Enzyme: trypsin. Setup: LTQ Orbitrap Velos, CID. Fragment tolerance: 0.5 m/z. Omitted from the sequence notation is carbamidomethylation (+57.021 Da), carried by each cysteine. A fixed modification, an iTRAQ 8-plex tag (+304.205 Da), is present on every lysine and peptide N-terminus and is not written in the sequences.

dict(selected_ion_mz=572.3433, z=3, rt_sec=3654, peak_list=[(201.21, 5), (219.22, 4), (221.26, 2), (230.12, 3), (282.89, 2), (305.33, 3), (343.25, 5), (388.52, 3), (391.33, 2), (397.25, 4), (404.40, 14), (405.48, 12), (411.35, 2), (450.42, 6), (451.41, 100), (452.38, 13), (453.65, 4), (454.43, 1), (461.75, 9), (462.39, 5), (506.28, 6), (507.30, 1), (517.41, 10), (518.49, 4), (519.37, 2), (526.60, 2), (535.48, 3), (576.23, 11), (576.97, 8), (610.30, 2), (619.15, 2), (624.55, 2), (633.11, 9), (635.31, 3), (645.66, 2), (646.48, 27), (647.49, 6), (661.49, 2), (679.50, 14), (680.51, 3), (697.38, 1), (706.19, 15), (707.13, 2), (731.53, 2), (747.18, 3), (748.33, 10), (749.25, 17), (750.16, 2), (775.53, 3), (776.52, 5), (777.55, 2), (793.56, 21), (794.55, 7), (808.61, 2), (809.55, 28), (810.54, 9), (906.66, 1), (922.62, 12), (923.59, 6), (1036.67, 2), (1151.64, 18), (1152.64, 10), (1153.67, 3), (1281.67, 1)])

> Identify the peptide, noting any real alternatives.
VLEYLNDLK, secure, 99%

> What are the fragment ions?
451.41 (y1) | 282.89 (y2++) | 679.50 (y3) | 793.56 (y4) | 397.25 (y4++) | 906.66 (y5) | 535.48 (y6++) | 404.40 (b1) | 517.41 (b2) | 646.48 (b3) | 809.55 (b4) | 922.62 (b5) | 461.75 (b5++) | 1036.67 (b6) | 1151.64 (b7) | 576.23 (b7++) | 633.11 (b8++) | 775.53 (y4-H2O) | 776.52 (y4-NH3) | 452.38 (y1 iso1) | 518.49 (b2 iso1) | 680.51 (y3 iso1) | 777.55 (y4-NH3 iso1) | 794.55 (y4 iso1) | 810.54 (b4 iso1) | 923.59 (b5 iso1) | 1152.64 (b7 iso1)

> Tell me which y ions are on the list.
y1, y2, y3, y4, y5 and y6.

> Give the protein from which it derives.
Multiple inositol polyphosphate phosphatase 1 (Minpp1, O35217, Rattus norvegicus), residues 306 to 314; number of other genes with the same peptide: 1.

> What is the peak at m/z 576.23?
The peak at m/z 576.23 is b7++: the first 7 residues (VLEYLND), charge 2+.

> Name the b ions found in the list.
b1, b2, b3, b4, b5, b6, b7 and b8.